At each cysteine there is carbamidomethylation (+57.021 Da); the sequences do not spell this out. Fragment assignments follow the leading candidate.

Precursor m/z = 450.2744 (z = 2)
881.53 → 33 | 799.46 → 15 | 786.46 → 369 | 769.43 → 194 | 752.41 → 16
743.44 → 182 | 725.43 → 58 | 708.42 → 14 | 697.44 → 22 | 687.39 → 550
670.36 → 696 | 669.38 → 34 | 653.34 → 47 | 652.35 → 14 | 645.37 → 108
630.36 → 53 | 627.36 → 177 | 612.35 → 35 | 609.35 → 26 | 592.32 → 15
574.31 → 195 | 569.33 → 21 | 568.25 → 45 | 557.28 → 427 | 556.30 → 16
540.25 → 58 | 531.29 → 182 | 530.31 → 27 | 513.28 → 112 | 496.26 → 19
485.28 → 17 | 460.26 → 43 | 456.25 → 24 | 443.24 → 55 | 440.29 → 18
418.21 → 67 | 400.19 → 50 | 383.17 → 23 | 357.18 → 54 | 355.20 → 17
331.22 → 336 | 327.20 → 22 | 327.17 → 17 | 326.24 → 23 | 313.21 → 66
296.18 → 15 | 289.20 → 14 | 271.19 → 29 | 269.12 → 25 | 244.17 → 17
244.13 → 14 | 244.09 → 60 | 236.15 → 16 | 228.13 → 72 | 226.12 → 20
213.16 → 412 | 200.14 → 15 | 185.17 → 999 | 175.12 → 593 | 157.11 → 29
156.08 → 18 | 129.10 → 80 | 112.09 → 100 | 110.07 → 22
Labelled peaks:
| m/z | ion |
|---|---|
| 175.12 | y1 +R |
| 331.22 | y2 +R |
| 460.26 | y3 +E |
| 574.31 | y4 +N |
| 687.39 | y5 +I |
| 786.46 | y6 +V |
| 213.16 | b2 +LV |
| 326.24 | b3 +I |
| 440.29 | b4 +N |
| 569.33 | b5 +E |
| 725.43 | b6 +R |
| 157.11 | y1-H2O |
| 313.21 | y2-H2O |
| 443.24 | y3-NH3 |
| 556.30 | y4-H2O |
| 557.28 | y4-NH3 |
| 669.38 | y5-H2O |
| 670.36 | y5-NH3 |
| 769.43 | y6-NH3 |
| 185.17 | a2 |
| 697.44 | a6 |
| 200.14 | int(IN-CO) |
| 228.13 | int(IN) |
| 244.09 | int(NE) |
| 327.20 | int(VIN) |
| 357.18 | int(INE) |
| 400.19 | int(NER) |
| 456.25 | int(VINE) |
| 513.28 | int(INER) |
| 112.09 | imm R-NH3 |
Leading candidate: LVINERR (99%)
Monoisotopic mass: 898.5348 Da; Precursor mass error: -0.7 ppm; Share of listed intensity explained: 79%; Bonds covered: 6 of 6; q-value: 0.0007; Protein match: Small ribosomal subunit protein uS15m (mrps-15, Q9NAP9); Species: Caenorhabditis elegans; Measured neutral mass: 898.534 Da; Peptide ends: one end was not made by the enzyme; Order not shown by the fragments: none

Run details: Sample organism: Caenorhabditis elegans. Conditions of this sample: strain: syp-4::ha(ie29); gfp::cosa-1(meIs8); genotype: HA-tagged SYP-4, GFP-tagged COSA-1; material: meiotic nuclei from germline; time: young adult (48 hours after L1); medium: peptone-enriched nematode growth medium with E. coli OP50; treatment: bait: anti-HA antibody (SYP-4::HA); extract: anti-HA immunoprecipitation, in-gel digestion. Protease for the digest: chymotrypsin.